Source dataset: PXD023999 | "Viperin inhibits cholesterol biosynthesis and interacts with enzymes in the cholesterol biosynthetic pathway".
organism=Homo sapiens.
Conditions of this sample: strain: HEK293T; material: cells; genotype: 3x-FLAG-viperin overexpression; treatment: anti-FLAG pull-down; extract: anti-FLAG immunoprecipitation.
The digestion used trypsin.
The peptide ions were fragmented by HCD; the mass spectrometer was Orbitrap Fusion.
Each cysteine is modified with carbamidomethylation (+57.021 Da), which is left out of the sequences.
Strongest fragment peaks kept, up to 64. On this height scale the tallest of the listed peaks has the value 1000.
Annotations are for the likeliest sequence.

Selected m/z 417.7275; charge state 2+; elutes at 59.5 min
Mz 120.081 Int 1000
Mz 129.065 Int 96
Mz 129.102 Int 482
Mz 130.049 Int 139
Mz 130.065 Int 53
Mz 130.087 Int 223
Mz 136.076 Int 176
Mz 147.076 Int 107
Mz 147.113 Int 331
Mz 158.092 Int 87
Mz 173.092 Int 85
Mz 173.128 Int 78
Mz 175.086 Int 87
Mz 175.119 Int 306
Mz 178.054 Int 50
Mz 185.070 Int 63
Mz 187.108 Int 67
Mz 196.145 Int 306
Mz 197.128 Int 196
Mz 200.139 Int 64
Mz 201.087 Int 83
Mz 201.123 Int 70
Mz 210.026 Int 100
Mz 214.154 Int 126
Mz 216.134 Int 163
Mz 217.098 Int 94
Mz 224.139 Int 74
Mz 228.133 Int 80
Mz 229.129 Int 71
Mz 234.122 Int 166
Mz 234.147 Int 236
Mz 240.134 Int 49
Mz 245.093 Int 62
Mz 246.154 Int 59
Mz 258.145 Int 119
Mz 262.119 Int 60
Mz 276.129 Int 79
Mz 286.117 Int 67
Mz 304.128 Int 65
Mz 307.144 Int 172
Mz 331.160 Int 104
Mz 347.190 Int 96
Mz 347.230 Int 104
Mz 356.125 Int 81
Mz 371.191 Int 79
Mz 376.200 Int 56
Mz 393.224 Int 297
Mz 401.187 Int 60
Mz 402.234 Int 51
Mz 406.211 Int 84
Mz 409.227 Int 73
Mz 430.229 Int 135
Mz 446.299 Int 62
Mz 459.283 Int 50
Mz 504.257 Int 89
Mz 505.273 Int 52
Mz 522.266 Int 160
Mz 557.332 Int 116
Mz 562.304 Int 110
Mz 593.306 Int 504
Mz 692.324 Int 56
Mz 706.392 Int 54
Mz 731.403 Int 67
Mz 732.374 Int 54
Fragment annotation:
  175.119 y1+
  246.154 y2+
  393.224 y3+
  522.266 y4+
  593.306 y5+
  706.392 y6+
  158.092 y1-NH3+
  229.129 y2-NH3+
  376.200 y3-NH3+
  504.257 y4-H2O+
  224.139 b2-H2O+
  214.154 a2+
  120.081 F immonium
Candidate peptides:
- QLAEFAR (prob. 99%)
Mods: none
Theoretical neutral mass: 833.4396 Da
Mass error: +1.1 ppm
Intensity explained: 34%
Order not shown by the fragments: none